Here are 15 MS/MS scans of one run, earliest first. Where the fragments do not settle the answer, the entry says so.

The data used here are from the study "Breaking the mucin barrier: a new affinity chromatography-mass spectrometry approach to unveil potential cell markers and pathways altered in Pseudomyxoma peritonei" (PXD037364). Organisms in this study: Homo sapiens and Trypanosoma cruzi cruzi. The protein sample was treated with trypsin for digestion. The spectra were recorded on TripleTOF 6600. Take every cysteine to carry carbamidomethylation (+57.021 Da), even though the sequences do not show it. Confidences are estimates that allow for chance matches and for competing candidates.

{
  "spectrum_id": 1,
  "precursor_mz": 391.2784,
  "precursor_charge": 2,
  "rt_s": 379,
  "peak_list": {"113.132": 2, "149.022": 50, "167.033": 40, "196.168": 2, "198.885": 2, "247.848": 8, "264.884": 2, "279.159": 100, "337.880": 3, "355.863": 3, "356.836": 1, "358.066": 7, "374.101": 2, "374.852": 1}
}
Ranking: no reliable match

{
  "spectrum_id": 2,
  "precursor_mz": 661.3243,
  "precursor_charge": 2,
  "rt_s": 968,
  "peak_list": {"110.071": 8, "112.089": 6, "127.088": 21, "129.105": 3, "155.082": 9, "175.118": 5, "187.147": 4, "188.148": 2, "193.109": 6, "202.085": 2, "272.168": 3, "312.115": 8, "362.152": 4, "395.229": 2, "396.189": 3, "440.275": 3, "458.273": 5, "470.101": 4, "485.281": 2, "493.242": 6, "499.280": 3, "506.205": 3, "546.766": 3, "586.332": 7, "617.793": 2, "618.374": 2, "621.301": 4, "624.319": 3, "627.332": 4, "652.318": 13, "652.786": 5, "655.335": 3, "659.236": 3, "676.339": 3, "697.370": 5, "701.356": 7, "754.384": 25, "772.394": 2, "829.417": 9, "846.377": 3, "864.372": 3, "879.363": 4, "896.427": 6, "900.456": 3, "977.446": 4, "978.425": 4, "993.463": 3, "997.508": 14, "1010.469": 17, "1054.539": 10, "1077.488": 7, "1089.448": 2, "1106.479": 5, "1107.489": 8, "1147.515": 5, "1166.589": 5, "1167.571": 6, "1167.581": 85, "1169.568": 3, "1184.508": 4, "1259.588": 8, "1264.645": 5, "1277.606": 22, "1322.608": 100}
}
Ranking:
- LTRSGADMM[+15.9949]APR | low, 60%
- LTRSGADM[+15.9949]MAPR | very low, 25%
Localization is not certain.
Annotated peaks (best match):
parent-H2O^2	652.318
y10	1107.489
b6	586.332
b7	701.356
y1	175.118
b11	1147.515
b4	458.273
a2	187.147
y2	272.168
y8	864.372

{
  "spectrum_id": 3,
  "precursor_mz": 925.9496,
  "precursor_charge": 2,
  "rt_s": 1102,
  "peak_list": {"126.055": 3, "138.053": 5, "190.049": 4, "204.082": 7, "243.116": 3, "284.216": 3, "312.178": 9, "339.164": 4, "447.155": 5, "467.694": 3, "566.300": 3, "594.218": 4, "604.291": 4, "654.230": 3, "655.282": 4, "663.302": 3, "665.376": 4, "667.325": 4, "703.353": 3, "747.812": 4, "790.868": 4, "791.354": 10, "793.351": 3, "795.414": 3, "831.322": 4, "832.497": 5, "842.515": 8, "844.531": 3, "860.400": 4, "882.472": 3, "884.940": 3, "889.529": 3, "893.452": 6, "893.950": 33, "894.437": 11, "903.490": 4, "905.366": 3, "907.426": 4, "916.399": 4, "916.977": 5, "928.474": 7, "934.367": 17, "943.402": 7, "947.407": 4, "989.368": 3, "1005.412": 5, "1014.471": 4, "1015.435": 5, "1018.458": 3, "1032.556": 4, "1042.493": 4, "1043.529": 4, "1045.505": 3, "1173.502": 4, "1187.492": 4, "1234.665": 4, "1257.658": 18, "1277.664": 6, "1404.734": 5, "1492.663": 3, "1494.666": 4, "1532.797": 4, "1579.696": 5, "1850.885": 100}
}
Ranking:
- [+42.0106]-M[+15.9949]EQFPKETVVESSGPK | fairly high, 90%
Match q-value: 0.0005
Annotated peaks:
parent	1850.885
y12	1257.658
b3	447.155
y13	1404.734
b4	594.218
y9	903.490
y14	1532.797
y6	604.291
b1	190.049
y7	703.353

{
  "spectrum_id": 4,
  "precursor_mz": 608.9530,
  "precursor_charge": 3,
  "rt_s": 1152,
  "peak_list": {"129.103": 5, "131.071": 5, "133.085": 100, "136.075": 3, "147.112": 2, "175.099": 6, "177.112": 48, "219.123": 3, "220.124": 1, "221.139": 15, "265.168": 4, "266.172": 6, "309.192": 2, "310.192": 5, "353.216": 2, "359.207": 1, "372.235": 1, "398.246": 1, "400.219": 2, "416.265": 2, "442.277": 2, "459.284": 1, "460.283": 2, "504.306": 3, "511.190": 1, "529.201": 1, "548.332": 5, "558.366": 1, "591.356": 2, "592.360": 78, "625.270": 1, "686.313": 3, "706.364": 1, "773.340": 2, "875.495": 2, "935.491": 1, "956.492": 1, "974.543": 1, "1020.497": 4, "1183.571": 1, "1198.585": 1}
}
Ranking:
- EGGGNNLYGEEM[+15.9949]VQALK | fairly high, 90%
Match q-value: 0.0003
Annotated peaks:
y1-H2O	129.103
y9	1020.497
Imm-Y	136.075
y1	147.112
y5	558.366
b6-H2O	511.190
y4	459.284
b6	529.201
y10	1183.571

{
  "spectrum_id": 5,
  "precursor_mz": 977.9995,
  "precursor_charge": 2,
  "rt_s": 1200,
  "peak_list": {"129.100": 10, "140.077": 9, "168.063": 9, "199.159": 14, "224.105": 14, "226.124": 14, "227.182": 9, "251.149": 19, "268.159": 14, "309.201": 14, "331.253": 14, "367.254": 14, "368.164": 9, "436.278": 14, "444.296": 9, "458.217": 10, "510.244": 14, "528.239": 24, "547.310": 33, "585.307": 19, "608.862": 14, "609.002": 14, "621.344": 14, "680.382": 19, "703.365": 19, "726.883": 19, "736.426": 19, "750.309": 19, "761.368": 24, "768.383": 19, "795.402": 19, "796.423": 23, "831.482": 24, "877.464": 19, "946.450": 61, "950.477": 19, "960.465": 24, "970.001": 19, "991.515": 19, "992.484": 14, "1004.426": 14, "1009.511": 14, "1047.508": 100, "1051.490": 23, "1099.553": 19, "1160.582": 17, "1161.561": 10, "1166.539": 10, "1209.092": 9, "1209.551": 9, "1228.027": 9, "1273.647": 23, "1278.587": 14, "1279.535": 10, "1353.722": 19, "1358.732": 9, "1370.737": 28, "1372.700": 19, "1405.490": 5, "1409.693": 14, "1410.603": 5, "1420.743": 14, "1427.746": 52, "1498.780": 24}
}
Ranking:
- SPSGGAAGPLLTPSQSLDGSR | fairly high, 90%
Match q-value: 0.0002
Annotated peaks:
y10	1047.508
y9	946.450
y14	1427.746
y13	1370.737
b7	528.239
y15	1498.780
y13-NH3	1353.722
b10	795.402
b12-H2O	991.515
y11	1160.582
b12	1009.511
b5-H2O	368.164

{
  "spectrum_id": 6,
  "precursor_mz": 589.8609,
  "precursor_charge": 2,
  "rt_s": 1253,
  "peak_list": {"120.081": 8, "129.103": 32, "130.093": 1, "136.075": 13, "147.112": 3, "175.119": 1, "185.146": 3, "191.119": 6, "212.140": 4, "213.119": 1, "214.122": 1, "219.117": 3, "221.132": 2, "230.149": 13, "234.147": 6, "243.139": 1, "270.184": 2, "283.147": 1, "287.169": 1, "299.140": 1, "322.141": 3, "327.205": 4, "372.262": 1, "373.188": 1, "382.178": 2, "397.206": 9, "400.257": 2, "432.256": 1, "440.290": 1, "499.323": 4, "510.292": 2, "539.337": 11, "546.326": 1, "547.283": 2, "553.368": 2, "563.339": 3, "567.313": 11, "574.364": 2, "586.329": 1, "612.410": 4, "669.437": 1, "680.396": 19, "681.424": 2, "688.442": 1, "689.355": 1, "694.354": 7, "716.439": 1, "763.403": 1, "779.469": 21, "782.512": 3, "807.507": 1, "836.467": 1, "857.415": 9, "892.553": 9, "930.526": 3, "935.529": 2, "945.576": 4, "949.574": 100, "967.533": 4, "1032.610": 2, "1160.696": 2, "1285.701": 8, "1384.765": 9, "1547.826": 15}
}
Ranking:
- KTVLLGLSYGK | medium, 65%
- KTVLGLLSYGK | very low, 5%
- something unlisted | very low, 30%
These differ by one swap of neighbours.
Annotated peaks (best match):
y9	949.574
y1-H2O	129.103
b2	230.149
Imm-Y	136.075
y5	567.313
b2-H2O	212.140
b6	612.410
y1	147.112
b10	1032.610

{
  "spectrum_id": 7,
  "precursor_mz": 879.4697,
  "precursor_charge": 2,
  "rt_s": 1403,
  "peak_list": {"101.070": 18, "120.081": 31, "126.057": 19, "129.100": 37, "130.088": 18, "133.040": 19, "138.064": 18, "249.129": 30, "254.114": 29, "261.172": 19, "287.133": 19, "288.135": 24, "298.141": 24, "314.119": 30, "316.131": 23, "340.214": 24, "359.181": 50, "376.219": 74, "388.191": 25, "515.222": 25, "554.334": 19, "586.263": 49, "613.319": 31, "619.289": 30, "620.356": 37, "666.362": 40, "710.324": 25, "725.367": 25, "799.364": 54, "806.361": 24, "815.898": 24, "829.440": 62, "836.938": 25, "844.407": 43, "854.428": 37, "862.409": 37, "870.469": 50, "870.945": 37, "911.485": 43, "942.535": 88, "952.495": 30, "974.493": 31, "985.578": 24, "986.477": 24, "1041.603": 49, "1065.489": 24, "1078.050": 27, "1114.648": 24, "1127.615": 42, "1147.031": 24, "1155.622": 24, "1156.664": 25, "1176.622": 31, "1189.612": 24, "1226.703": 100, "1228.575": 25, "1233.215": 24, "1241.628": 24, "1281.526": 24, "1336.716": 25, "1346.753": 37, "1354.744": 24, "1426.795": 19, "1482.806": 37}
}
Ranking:
- QFGAQANVIGPWIQTK | fairly high, 90%
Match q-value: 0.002
Annotated peaks:
y11	1226.703
y8	942.535
y3	376.219
b8-NH3	799.364
parent-H2O^2	870.469
b6-NH3	586.263
y9	1041.603
b9-H2O	911.485
y14	1482.806
parent-NH3^2	870.945
Imm-F	120.081
b5-NH3	515.222
y12-H2O	1336.716
y12	1354.744
b3-NH3	316.131
a1	101.070
y1-NH3	130.088

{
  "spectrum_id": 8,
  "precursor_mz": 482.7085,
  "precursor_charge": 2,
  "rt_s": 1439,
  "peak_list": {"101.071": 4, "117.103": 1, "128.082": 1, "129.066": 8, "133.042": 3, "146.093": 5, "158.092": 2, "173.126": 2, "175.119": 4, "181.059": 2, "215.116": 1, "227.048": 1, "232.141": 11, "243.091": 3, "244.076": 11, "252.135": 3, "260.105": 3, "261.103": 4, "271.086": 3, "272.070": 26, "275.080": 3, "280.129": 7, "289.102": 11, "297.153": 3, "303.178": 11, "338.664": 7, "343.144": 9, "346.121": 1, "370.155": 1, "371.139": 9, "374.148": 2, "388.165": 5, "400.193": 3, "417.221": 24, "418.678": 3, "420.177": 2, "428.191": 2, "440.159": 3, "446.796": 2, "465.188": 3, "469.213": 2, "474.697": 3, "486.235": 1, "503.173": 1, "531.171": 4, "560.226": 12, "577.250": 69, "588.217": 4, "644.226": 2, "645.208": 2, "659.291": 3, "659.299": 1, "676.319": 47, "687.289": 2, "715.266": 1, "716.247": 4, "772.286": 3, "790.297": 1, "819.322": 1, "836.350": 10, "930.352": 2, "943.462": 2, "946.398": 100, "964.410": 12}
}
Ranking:
- QMQCGQGR | medium, 75%
- something unlisted | very low, 25%
Annotated peaks:
y5	577.250
y4	417.221
y5-NH3	560.226
parent	964.410
y2	232.141
y7	836.350
b3-NH3	371.139
b3	388.165
b6-NH3	716.247
y1	175.119
a1	101.071
b4-NH3	531.171
Imm-C(cam)	133.042
y4-NH3	400.193
b2	260.105
y7^2	418.678
b7-H2O	772.286
y1-NH3	158.092
b7	790.297
y2-NH3	215.116
b3-H2O	370.155
b6-H2O	715.266
y7-NH3	819.322
int. QCG	346.121

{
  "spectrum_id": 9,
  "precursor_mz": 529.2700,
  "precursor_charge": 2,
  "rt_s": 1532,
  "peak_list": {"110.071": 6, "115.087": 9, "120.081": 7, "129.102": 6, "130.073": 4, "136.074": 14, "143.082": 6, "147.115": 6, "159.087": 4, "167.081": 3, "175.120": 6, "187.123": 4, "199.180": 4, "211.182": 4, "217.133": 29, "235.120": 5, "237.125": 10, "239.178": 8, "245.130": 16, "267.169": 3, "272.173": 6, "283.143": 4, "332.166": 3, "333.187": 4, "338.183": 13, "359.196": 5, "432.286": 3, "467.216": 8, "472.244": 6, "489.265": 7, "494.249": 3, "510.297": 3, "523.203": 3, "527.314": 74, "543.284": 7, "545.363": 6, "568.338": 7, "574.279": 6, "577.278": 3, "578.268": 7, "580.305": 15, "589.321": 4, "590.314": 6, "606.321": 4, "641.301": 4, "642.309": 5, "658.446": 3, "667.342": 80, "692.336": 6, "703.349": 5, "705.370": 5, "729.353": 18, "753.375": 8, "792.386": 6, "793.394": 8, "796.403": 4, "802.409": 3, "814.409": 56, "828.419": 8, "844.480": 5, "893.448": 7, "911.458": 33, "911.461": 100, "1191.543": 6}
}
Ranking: unassigned

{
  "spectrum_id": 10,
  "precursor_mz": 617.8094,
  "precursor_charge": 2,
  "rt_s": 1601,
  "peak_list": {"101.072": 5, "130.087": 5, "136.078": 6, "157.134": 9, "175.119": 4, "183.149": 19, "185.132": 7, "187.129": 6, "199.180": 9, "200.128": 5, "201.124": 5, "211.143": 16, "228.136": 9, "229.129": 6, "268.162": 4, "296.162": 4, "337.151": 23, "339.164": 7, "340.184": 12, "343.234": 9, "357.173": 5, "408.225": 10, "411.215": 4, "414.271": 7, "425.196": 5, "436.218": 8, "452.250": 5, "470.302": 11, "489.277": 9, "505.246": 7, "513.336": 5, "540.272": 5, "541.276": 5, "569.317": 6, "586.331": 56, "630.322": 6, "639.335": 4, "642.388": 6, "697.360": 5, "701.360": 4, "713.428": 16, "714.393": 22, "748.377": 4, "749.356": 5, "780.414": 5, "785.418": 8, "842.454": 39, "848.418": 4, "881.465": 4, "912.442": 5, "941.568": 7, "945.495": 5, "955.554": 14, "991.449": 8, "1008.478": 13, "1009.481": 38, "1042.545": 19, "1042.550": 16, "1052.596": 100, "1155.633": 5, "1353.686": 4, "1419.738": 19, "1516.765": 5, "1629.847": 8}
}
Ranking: no reliable match

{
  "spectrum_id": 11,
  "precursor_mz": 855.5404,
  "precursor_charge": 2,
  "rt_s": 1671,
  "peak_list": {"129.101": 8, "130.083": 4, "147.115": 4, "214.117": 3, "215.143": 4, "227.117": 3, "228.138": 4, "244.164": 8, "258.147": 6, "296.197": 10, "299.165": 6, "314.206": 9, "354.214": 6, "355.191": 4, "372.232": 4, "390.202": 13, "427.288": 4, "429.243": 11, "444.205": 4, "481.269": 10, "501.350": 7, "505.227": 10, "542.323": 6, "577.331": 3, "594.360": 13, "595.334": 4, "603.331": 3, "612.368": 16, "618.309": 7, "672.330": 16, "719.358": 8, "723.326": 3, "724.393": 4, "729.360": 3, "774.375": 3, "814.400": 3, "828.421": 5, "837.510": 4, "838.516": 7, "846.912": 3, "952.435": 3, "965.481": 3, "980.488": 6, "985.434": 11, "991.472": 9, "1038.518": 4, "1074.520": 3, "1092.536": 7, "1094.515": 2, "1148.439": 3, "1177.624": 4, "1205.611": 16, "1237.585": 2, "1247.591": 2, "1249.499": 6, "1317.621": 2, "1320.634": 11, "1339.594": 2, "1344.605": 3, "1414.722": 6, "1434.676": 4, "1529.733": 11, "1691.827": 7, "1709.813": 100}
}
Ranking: unknown

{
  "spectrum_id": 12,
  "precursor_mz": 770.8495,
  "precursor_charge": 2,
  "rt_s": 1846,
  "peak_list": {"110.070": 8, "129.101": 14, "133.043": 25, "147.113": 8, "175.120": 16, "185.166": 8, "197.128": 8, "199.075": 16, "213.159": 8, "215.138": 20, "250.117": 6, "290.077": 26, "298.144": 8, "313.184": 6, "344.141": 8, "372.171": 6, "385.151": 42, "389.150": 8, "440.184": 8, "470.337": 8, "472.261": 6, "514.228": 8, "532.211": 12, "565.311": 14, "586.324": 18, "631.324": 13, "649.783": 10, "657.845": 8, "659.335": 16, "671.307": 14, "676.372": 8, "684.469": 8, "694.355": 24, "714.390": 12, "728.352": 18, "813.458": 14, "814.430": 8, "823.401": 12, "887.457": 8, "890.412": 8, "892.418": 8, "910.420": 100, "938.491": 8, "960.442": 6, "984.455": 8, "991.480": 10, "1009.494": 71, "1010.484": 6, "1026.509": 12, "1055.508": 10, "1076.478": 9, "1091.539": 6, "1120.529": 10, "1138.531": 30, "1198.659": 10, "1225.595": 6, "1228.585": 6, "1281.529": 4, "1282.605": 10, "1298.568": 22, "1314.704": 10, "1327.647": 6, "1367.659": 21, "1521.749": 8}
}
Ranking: unassigned

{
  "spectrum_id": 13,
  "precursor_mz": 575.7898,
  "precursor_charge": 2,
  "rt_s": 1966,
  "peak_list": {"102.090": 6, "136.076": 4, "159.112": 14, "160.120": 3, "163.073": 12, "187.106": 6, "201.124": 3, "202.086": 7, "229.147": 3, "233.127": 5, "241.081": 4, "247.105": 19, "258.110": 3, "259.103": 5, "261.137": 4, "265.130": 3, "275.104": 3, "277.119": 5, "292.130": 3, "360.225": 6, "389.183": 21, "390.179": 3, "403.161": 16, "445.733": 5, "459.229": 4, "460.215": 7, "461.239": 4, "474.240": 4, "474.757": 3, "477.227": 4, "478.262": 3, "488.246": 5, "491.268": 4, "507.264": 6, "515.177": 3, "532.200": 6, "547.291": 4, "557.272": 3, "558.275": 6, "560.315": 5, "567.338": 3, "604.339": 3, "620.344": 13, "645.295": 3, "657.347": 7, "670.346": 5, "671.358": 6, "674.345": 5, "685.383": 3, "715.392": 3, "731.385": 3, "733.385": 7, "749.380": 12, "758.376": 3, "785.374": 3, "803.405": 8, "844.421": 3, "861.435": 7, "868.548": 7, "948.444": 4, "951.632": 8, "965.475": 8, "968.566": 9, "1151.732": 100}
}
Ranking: no reliable match

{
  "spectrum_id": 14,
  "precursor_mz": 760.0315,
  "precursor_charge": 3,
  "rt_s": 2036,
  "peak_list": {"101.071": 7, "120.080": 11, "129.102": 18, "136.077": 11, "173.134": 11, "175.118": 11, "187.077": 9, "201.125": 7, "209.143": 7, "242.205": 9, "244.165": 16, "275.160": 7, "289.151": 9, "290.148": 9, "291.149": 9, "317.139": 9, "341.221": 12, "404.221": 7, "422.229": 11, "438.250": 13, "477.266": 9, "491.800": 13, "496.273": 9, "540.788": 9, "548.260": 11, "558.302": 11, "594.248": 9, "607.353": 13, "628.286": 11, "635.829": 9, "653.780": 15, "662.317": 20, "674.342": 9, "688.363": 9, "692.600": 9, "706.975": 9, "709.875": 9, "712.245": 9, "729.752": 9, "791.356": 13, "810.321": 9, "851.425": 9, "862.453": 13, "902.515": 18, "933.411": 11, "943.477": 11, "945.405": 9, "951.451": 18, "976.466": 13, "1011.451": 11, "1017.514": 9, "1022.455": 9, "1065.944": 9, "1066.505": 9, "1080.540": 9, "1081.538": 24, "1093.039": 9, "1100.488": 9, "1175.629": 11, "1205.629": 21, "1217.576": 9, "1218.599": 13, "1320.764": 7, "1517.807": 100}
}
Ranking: not identified

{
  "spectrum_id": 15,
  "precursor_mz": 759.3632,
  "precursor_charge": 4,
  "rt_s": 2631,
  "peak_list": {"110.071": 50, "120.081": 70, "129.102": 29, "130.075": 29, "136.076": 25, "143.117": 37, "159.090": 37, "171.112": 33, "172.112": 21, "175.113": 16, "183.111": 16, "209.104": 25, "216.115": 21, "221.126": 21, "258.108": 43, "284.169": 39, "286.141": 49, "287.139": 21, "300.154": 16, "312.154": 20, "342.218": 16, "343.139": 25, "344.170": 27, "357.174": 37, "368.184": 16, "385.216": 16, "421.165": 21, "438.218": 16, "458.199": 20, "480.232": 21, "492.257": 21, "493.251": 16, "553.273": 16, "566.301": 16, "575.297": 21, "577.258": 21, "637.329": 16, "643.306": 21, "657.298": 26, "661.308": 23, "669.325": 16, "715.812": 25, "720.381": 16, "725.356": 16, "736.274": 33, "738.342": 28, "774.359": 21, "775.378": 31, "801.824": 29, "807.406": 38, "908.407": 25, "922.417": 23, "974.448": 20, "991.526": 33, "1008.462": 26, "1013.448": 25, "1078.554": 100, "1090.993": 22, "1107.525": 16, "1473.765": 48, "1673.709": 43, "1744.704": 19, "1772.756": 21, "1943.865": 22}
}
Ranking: unidentified